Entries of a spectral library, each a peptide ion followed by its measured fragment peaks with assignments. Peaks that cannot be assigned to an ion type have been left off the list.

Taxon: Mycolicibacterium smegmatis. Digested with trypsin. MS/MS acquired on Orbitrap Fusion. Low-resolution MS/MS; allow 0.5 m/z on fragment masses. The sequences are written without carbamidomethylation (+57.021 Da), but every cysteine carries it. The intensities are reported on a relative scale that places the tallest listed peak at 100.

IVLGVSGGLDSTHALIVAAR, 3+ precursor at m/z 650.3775
• picco 175.12: 25 y1
• picco 185.21: 100 a2
• picco 213.15: 65 b2
• picco 317.18: 18 y3
• picco 355.27: 12 a4
• picco 426.02: 10 y8++
• picco 529.43: 24 y5
• picco 642.48: 34 y6
• picco 691.00: 42 y14++
• picco 713.51: 30 y7
• picco 734.49: 71 y15++
• picco 812.53: 38 y17++
• picco 850.55: 36 y8
• picco 869.03: 30 y18++
• picco 951.62: 15 y9
• picco 1038.56: 25 y10
• picco 1039.61: 18 y10 isotope
• picco 1153.68: 26 y11
Reliability: 0.99

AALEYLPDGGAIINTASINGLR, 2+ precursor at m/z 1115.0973
• picco 136.15: 58 Y immonium
• picco 175.13: 63 y1
• picco 256.16: 86 b3
• picco 345.12: 45 y3
• picco 385.25: 100 b4
• picco 459.25: 61 y4
• picco 548.32: 96 b5
• picco 549.31: 41 b5 isotope
• picco 659.33: 36 y6
• picco 661.48: 39 b6
• picco 730.53: 37 y7
• picco 785.26: 45 y16++
• picco 831.46: 38 y8
• picco 945.58: 66 y9
• picco 946.65: 50 y9 isotope
• picco 1058.56: 64 b11 or y10
• picco 1356.80: 60 y14
• picco 1357.80: 31 y14 isotope
Reliability: 0.99

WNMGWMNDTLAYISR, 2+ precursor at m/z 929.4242
• picco 136.11: 34 Y immonium
• picco 175.10: 64 y1
• picco 262.22: 54 y2
• picco 284.18: 100 b2-NH3
• picco 301.10: 83 b2
• picco 357.21: 24 y3-H2O
• picco 375.18: 49 y3
• picco 415.18: 21 b3-NH3
• picco 472.24: 49 b4-NH3
• picco 538.32: 39 y4
• picco 609.33: 42 y5
• picco 722.38: 29 y6
• picco 823.47: 75 y7
• picco 824.52: 26 y7 isotope
• picco 938.52: 35 y8
• picco 1052.52: 69 y9
• picco 1183.58: 96 y10
• picco 1184.59: 40 y10 isotope
• picco 1426.62: 25 y12
Reliability: 0.99